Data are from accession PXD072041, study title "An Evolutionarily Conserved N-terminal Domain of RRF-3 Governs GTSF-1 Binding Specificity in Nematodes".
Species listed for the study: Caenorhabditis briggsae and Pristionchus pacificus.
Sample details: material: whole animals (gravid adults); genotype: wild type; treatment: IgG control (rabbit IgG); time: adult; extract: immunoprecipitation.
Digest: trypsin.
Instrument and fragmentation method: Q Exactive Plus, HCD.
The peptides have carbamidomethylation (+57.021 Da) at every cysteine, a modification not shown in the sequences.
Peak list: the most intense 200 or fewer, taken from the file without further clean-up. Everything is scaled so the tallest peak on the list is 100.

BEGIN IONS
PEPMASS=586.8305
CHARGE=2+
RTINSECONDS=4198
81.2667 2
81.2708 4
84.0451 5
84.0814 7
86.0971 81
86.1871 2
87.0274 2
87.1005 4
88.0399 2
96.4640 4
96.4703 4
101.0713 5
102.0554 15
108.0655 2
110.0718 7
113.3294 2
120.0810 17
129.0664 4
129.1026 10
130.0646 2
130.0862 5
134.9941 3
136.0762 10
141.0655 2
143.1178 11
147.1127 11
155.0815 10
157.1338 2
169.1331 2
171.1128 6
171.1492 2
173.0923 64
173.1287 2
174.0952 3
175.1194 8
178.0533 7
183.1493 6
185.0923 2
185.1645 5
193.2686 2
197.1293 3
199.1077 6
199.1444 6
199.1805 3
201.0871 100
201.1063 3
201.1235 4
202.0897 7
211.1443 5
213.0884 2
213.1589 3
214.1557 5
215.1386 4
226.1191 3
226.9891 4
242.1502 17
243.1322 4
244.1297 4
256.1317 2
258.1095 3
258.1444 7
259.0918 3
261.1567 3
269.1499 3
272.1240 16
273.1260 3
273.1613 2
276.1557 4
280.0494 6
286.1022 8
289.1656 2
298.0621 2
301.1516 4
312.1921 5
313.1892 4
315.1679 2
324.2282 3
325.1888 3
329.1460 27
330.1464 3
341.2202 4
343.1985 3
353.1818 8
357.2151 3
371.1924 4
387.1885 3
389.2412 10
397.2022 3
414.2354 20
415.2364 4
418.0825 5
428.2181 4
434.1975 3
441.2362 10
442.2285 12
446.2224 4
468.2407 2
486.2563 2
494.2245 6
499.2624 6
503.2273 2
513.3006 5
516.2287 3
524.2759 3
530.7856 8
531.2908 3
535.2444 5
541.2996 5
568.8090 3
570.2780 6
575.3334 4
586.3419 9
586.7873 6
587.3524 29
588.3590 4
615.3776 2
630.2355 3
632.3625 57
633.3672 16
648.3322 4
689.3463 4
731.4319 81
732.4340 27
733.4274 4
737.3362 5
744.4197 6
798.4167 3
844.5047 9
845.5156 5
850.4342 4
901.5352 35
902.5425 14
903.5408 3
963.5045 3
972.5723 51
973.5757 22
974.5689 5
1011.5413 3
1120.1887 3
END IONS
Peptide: AEAGIVGSVLEK, 99%
Mods: none; Calculated monoisotopic mass: 1171.6449 Da; Precursor error: +1.4 ppm; Matched intensity: 67%; Bonds covered: 8 of 11; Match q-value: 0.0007; Source protein: Alkylglycerone-phosphate synthase (WBGene00092463, A0A2A6CE24); Location: 175-186; Observed mass: 1171.646 Da; Order taken from the database: A1-E2, G7-V9
Fragment ions:
84.05,imm(E-H2O)
84.08,imm(K-NH3)
86.10,imm(L/I)
87.10,imm(L/I) M+1
101.07,internal-AG-CO
102.06,imm(E)
129.07,internal-AG
129.10,y1-H2O
130.09,y1-NH3
143.12,internal-GI-CO
147.11,y1
171.11,internal-GI
173.09,a2
174.10,a2 M+1
185.16,internal-IV-CO
201.09,b2
202.09,b2 M+1
213.16,internal-IV
215.14,internal-LE-CO
242.15,internal-AGI
243.13,internal-LE
244.13,a3
258.11,internal-EAG
258.14,y2-H2O
272.12,b3
273.13,b3 M+1
276.16,y2
301.15,a4
329.15,b4
330.15,b4 M+1
341.22,internal-AGIV
343.20,internal-VGSV
357.22,y7-H2O^2
371.19,internal-EAGI
389.24,y3
414.24,a5
415.24,a5 M+1
442.23,b5
513.30,a6
541.30,b6
632.36,y6
633.37,y6 M+1
731.43,y7
732.43,y7 M+1
901.54,y9
902.54,y9 M+1
903.54,y9 M+2
972.57,y10
973.58,y10 M+1